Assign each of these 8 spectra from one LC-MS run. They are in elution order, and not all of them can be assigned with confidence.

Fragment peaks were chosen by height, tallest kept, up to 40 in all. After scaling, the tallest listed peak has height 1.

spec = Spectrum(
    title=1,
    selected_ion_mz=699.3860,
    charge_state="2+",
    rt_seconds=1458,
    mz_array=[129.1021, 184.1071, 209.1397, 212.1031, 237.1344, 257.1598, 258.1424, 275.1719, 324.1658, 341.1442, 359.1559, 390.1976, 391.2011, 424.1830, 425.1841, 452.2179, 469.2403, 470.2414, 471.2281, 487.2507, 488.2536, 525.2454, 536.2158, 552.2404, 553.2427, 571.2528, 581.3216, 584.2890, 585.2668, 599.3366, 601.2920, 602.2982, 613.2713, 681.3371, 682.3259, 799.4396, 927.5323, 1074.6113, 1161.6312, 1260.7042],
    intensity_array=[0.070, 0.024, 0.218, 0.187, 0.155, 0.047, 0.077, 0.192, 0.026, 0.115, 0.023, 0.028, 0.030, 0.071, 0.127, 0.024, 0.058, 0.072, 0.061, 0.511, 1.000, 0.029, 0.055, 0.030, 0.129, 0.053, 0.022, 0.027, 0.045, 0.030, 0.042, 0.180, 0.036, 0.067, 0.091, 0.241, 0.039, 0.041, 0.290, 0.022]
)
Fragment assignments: [(209.1397, "a2"), (237.1344, "b2"), (324.1658, "b3"), (471.2281, "b4"), (581.3216, "y10^2"), (599.3366, "b5"), (799.4396, "y7"), (927.5323, "y8"), (1074.6113, "y9"), (1161.6312, "y10"), (1260.7042, "y11")]
Top hit: HVSFKPTVAQQR
Reliability: strong
Matched intensity: 25%
Specificity: one end was not made by the enzyme

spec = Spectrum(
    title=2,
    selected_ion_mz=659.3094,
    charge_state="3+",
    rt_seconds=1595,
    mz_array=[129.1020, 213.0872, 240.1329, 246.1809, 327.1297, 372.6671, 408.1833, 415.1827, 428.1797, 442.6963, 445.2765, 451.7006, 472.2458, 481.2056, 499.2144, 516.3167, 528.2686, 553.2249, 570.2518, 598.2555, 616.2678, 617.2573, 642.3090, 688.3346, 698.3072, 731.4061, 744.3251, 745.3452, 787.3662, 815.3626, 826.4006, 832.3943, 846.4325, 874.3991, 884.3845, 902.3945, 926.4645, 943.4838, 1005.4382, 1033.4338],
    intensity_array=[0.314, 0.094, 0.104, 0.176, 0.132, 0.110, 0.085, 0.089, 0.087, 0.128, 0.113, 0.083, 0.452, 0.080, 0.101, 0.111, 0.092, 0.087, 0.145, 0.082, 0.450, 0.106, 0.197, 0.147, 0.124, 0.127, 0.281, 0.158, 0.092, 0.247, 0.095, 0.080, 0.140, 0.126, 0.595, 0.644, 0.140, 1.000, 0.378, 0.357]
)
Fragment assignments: [(129.1020, "y1-H2O"), (372.6671, "b6^2"), (408.1833, "b7^2"), (442.6963, "b8-H2O^2"), (445.2765, "y4"), (451.7006, "b8^2"), (472.2458, "y8^2"), (499.2144, "int. PE(cam)NT"), (598.2555, "b5-H2O"), (616.2678, "b5"), (744.3251, "b6"), (787.3662, "a7"), (815.3626, "b7"), (846.4325, "y7"), (874.3991, "a8"), (884.3845, "b8-H2O"), (902.3945, "b8"), (926.4645, "y8-NH3"), (943.4838, "y8"), (1005.4382, "a9"), (1033.4338, "b9")]
Top hit: ERNTDQASMPE(cam)NTVAQK
Reliability: weak

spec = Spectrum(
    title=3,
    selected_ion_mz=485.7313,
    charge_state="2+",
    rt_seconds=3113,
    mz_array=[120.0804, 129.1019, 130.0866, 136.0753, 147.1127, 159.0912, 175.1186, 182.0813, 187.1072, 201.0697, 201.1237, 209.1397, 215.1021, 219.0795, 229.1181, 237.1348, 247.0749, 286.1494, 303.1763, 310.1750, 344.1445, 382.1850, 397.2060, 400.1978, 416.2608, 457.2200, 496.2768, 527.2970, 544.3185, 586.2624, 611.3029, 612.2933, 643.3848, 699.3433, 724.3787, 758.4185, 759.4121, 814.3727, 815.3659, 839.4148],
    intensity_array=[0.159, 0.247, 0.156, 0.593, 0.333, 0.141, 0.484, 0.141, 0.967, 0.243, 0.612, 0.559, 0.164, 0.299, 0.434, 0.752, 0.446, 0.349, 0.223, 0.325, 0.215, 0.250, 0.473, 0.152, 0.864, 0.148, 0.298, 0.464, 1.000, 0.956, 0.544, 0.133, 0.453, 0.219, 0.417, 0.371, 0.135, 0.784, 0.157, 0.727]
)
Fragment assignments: [(129.1019, "y1-H2O"), (130.0866, "y1-NH3"), (136.0753, "immonium Y"), (147.1127, "y1"), (219.0795, "a2"), (247.0749, "b2"), (310.1750, "y2"), (344.1445, "int. DID"), (397.2060, "y3"), (496.2768, "y4"), (611.3029, "y5"), (839.4148, "y7")]
Top hit: MDIDVSYK
Reliability: very strong
Matched intensity: 28%
Specificity: one end was not made by the enzyme

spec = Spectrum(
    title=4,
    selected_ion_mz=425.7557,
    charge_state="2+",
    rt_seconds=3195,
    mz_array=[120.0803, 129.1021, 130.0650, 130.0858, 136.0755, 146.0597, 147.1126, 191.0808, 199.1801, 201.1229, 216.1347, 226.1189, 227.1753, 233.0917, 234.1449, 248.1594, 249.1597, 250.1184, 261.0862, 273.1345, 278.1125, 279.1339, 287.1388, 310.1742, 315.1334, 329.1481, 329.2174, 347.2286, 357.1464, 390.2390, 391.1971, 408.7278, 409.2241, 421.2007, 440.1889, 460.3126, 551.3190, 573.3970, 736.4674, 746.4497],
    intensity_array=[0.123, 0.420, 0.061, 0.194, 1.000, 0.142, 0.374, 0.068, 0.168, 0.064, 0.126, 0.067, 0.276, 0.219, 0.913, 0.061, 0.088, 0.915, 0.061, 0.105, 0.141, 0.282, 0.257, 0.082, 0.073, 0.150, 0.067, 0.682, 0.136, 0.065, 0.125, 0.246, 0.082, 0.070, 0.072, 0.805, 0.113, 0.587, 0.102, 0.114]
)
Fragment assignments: [(129.1021, "y1-H2O"), (130.0858, "y1-NH3"), (136.0755, "immonium Y"), (147.1126, "y1"), (199.1801, "int. LI-CO"), (201.1229, "int. LS"), (216.1347, "y2-H2O"), (227.1753, "int. LI"), (234.1449, "y2"), (250.1184, "a2"), (261.0862, "b2-NH3"), (278.1125, "b2"), (329.2174, "y3-H2O"), (347.2286, "y3"), (390.2390, "int. YLI"), (391.1971, "b3"), (460.3126, "y4"), (573.3970, "y5")]
Top hit: NYLILSK
Reliability: very strong
Matched intensity: 72%
Specificity: one end was not made by the enzyme

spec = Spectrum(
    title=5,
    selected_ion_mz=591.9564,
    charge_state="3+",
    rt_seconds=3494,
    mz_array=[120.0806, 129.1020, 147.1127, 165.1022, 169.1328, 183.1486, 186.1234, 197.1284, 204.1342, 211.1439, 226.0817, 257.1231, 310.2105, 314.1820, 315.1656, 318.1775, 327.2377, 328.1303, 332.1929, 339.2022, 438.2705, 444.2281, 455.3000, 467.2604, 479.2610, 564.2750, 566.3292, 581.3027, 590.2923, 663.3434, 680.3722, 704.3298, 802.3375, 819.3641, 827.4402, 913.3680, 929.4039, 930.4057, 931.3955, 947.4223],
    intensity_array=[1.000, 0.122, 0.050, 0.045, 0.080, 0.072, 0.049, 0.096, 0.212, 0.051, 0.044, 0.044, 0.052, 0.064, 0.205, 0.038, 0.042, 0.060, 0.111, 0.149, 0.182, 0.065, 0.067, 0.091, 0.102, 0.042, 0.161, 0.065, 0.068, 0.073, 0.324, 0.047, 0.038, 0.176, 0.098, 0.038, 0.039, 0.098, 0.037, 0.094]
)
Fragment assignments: [(120.0806, "immonium F"), (129.1020, "y1-H2O"), (147.1127, "y1"), (169.1328, "a2"), (183.1486, "int. PL-CO"), (186.1234, "y2-H2O"), (197.1284, "b2"), (204.1342, "y2"), (211.1439, "int. PL"), (226.0817, "int. NQ(-nh3)"), (257.1231, "int. QQ"), (310.2105, "b3"), (314.1820, "y3-H2O"), (315.1656, "y3-NH3"), (332.1929, "y3"), (339.2022, "int. PLQ"), (438.2705, "b4"), (467.2604, "int. PLQQ"), (479.2610, "y4"), (566.3292, "b5"), (581.3027, "int. PLQQN"), (590.2923, "y5"), (663.3434, "b6-NH3"), (680.3722, "b6"), (704.3298, "y6"), (802.3375, "y7-NH3"), (819.3641, "y7"), (827.4402, "b7"), (929.4039, "y8-H2O"), (947.4223, "y8")]
Top hit: VPLQQNFQDNQ(-nh3)FQGK
Reliability: weak
Next best: VPLQQNFQDN(-nh3)QFQGK, very weak
These differ only in where the modification sits.

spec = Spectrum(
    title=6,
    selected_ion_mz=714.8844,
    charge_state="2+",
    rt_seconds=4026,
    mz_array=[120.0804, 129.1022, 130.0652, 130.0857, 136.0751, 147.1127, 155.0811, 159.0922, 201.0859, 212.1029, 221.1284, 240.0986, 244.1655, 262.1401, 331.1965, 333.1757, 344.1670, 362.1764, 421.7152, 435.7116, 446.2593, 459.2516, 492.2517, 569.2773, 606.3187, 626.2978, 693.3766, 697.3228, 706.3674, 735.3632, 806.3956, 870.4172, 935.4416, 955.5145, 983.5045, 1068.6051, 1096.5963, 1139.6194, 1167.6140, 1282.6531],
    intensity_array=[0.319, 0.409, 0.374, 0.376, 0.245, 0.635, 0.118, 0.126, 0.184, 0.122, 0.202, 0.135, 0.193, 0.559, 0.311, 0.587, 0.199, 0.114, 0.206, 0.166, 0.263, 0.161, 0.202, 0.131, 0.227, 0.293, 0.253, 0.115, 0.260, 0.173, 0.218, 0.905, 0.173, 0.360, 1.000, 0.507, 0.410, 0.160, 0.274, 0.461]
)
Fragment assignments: [(120.0804, "immonium F"), (129.1022, "y1-H2O"), (130.0857, "y1-NH3"), (147.1127, "y1"), (155.0811, "int. GP"), (262.1401, "y2"), (333.1757, "y3"), (344.1670, "b3"), (362.1764, "b7^2"), (435.7116, "b8^2"), (446.2593, "y4"), (492.2517, "b9^2"), (569.2773, "b5"), (626.2978, "b6"), (706.3674, "parent-NH3^2"), (870.4172, "b8"), (983.5045, "b9"), (1096.5963, "b10"), (1167.6140, "b11"), (1282.6531, "b12")]
Top hit: (carb)-GSRPQGPFLIADK
Reliability: weak

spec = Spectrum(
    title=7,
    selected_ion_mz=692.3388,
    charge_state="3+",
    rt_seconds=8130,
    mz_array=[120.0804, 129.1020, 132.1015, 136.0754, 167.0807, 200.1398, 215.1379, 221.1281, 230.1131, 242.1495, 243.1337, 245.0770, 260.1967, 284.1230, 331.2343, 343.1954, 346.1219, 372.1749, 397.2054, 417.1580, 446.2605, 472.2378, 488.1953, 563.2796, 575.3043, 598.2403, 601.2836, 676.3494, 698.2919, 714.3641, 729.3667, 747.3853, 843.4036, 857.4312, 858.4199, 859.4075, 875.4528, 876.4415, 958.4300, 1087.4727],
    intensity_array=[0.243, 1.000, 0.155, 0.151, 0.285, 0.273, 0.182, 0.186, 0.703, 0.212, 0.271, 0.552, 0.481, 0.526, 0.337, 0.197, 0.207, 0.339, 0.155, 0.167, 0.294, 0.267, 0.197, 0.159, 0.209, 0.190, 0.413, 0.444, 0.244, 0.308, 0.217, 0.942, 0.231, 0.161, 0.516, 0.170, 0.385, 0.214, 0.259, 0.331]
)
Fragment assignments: [(132.1015, "y1"), (200.1398, "int. AK"), (215.1379, "int. LE-CO"), (230.1131, "b2"), (242.1495, "int. QL"), (243.1337, "int. LE"), (245.0770, "int. ED"), (260.1967, "y2"), (331.2343, "y3"), (343.1954, "b3"), (346.1219, "int. TED"), (372.1749, "int. LEE"), (417.1580, "int. ATED"), (446.2605, "y4"), (472.2378, "b4"), (575.3043, "y5"), (601.2836, "b5"), (676.3494, "y6"), (714.3641, "b6"), (729.3667, "y7-H2O"), (747.3853, "y7"), (843.4036, "b7"), (857.4312, "y8-H2O"), (858.4199, "y8-NH3"), (875.4528, "y8"), (958.4300, "b8"), (1087.4727, "b9")]
Top hit: TQLEELEDELQATEDAKL
Reliability: very strong
Matched intensity: 71%
Specificity: one end was not made by the enzyme

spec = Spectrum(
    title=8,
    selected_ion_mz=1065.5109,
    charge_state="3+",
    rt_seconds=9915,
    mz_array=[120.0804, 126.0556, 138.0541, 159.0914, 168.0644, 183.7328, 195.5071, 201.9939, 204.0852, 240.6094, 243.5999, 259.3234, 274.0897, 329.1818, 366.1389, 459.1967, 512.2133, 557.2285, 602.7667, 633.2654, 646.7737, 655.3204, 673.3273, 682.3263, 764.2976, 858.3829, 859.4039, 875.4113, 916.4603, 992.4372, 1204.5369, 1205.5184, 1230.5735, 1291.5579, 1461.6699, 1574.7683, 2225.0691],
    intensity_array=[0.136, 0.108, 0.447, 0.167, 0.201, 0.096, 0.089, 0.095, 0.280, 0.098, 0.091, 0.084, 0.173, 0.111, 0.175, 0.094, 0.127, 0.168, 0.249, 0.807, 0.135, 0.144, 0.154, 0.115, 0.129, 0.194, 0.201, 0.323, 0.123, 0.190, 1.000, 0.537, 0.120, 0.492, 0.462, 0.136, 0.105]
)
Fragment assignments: [(120.0804, "immonium F"), (159.0914, "immonium W"), (329.1818, "b3"), (557.2285, "b5-NH3"), (602.7667, "y11^2"), (633.2654, "int. PSWFD"), (655.3204, "b6-H2O"), (673.3273, "b6"), (858.3829, "b8-NH3"), (875.4113, "b8"), (992.4372, "y9"), (1204.5369, "y11"), (1291.5579, "y12"), (1461.6699, "y14"), (1574.7683, "y15")]
Top hit: TLNMNVAMPSWFDIIGLSPDSQEDESGIK
Reliability: strong
Matched intensity: 57%
Specificity: one end was not made by the enzyme

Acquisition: The analysed material came from Homo sapiens. Recorded for this sample: material: L-PRF conditioned medium; extract: conditioned medium, 3 kDa ultrafiltration. Digestion was done with trypsin. Fragmentation: HCD; instrument: LTQ Orbitrap Elite.